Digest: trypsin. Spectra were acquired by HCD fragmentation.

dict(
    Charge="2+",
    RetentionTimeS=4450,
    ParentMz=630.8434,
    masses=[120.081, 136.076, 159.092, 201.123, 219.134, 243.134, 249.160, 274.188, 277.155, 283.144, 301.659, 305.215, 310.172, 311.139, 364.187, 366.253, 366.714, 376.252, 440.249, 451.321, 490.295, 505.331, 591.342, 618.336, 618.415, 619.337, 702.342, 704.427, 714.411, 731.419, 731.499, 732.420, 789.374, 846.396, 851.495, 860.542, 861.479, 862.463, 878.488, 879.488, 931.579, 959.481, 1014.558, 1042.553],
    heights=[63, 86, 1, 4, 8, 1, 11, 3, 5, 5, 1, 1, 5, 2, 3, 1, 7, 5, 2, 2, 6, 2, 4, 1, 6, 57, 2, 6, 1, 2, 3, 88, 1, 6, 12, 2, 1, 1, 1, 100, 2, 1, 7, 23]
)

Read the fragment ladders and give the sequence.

The precursor, m/z 630.8434 with charge state 2+, has neutral mass 1259.672 Da.

Take a proton (1.007) as the start and read the b series from the N-terminus:
b1 376.252: +375.245 = A with the terminal +304.21
b2 490.295: +114.043 = N
b3 619.337: +129.042 = E
b4 732.420: +113.083 = L/I
b5 879.488: +147.068 = F
b6 1042.553: +163.065 = Y
Spacing between the final b ion and MH+ minus water: 200.12 = a gap, perhaps L/I + S, or T + V

Putting the steps together: (tmtpro)-ANELFY{200.12}. This is not a full sequence. I and L are not distinguished.

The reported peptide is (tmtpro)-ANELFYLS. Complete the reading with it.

LS weighs 200.116, for the gap of 200.12.
Whole peptide: calculated 1259.672 Da, measured 1259.672.

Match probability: 99%
Peak identities:
879.488  b(5)
732.420  b(4)
136.076  Imm-Y
120.081  Imm-F
619.337  b(3)
1042.553  b(6)
851.495  a(5)
249.160  int(YL-CO)
219.134  y(2)
1014.558  a(6)
704.427  a(4)
490.295  b(2)
283.144  int(FY-CO)
376.252  b(1)
277.155  int(YL)
201.123  y(2)-H2O
591.342  a(3)
364.187  y(3)-H2O
311.139  int(FY)
714.411  b(4)-H2O
305.215  whole tag
862.463  b(5)-NH3
243.134  int(EL)
861.479  b(5)-H2O